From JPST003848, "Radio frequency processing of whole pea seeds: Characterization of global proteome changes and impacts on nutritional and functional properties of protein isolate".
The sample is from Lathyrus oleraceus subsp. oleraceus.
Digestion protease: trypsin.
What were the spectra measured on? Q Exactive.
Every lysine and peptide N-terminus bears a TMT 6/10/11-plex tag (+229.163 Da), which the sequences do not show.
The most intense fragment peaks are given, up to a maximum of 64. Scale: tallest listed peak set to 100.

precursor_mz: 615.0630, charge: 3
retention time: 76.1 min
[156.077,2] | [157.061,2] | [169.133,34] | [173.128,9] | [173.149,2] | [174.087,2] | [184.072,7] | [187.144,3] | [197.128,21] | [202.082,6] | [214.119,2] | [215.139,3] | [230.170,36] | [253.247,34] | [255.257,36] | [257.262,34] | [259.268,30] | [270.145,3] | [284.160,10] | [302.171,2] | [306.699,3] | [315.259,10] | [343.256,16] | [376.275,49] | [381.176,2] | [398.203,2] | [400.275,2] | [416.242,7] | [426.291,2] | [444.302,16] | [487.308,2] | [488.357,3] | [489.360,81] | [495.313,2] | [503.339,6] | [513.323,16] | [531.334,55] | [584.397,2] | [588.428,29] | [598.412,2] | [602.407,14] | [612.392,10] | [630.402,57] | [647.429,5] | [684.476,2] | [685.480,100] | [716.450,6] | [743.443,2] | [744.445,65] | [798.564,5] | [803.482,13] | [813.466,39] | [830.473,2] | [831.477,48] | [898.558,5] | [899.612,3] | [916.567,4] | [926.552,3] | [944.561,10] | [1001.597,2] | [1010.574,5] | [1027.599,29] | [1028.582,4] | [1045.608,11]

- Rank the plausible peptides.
  ITSVNSLTLPVLK
Probability: 0.99

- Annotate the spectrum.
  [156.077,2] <n/a> | [157.061,2] <n/a> | [169.133,34] <int(PV-CO)> | [173.128,9] <n/a> | [173.149,2] <n/a> | [174.087,2] <int(NS-CO)> | [184.072,7] <int(NS-H2O)> | [187.144,3] <int(LT-CO)> | [197.128,21] <int(PV)> | [202.082,6] <int(NS)> | [214.119,2] <int(VN)> | [215.139,3] <int(LT)> | [230.170,36] <whole tag> | [253.247,34] <n/a> | [255.257,36] <n/a> | [257.262,34] <n/a> | [259.268,30] <n/a> | [270.145,3] <n/a> | [284.160,10] <int(SLT-H2O)> | [302.171,2] <int(SLT)> | [306.699,3] <n/a> | [315.259,10] <a1> | [343.256,16] <b1> | [376.275,49] <y1> | [381.176,2] <n/a> | [398.203,2] <n/a> | [400.275,2] <n/a> | [416.242,7] <n/a> | [426.291,2] <b2-H2O> | [444.302,16] <b2> | [487.308,2] <n/a> | [488.357,3] <n/a> | [489.360,81] <y2> | [495.313,2] <n/a> | [503.339,6] <a3> | [513.323,16] <b3-H2O> | [531.334,55] <b3> | [584.397,2] <n/a> | [588.428,29] <y3> | [598.412,2] <n/a> | [602.407,14] <a4> | [612.392,10] <b4-H2O> | [630.402,57] <b4> | [647.429,5] <n/a> | [684.476,2] <n/a> | [685.480,100] <y4> | [716.450,6] <a5> | [743.443,2] <n/a> | [744.445,65] <b5> | [798.564,5] <y5> | [803.482,13] <a6> | [813.466,39] <b6-H2O> | [830.473,2] <n/a> | [831.477,48] <b6> | [898.558,5] <n/a> | [899.612,3] <y6> | [916.567,4] <a7> | [926.552,3] <b7-H2O> | [944.561,10] <b7> | [1001.597,2] <n/a> | [1010.574,5] <n/a> | [1027.599,29] <b8-H2O> | [1028.582,4] <b8-NH3> | [1045.608,11] <b8>